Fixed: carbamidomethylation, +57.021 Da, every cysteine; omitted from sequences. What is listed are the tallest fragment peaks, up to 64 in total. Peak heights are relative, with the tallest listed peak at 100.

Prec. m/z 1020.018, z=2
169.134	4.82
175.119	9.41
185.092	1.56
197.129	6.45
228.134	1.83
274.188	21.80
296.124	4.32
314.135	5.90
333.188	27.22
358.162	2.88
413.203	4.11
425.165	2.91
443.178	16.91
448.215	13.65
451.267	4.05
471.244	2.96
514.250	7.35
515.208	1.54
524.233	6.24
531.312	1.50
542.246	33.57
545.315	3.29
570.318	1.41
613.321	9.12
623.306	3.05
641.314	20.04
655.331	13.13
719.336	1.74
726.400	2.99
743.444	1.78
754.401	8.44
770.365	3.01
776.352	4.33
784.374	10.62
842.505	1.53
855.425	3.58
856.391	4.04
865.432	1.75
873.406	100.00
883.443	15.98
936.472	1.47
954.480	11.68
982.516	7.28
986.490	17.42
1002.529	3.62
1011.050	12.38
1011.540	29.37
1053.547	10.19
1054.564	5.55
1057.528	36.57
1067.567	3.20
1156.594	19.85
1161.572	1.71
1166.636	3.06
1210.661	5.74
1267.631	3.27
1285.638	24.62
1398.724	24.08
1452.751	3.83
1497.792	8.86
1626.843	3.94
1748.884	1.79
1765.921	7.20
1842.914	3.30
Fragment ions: {"y1": 175.119, "y3": 333.188, "y4": 448.215, "y7": 719.336, "y8": 776.352, "y9": 873.406, "y10": 986.490, "y11": 1057.528, "y12": 1156.594, "y13": 1285.638, "y14": 1398.724, "y15": 1497.792, "y16": 1626.843, "y18": 1842.914, "b2": 197.129, "b4": 413.203, "b5": 542.246, "b6": 641.314, "b7": 754.401, "b8": 883.443, "b9": 982.516, "b10": 1053.547, "b11": 1166.636, "y13-H2O": 1267.631, "b5-H2O": 524.233, "b6-H2O": 623.306, "b8-H2O": 865.432, "a2": 169.134, "a5": 514.250, "a6": 613.321, "a7": 726.400, "internal PS": 185.092, "internal PSE-H2O": 296.124, "internal PSE": 314.135, "internal EEV": 358.162, "internal PSEE": 443.178, "internal EEVI": 471.244, "internal PSEEVI": 655.331}
Putative IDs:
1. VPSEEVIEVAIPGGVDN(+0.98)GTR: 99%
Monoisotopic mass: 2038.0219 Da; Intensity explained: 77%; Backbone bonds with an ion: 14 of 19; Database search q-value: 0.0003; Organism: Myxococcus xanthus; Measured neutral mass: 2038.021 Da; Order not fixed by the main ion series: V1-P2, S3-E4, G14-D16, G18-T19

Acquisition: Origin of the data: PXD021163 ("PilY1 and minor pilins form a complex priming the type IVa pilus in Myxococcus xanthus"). The origin of the sample is Myxococcus xanthus DK 1622. The sample: strain: DK1622 derivative. Protease: trypsin. Which instrument? Q Exactive.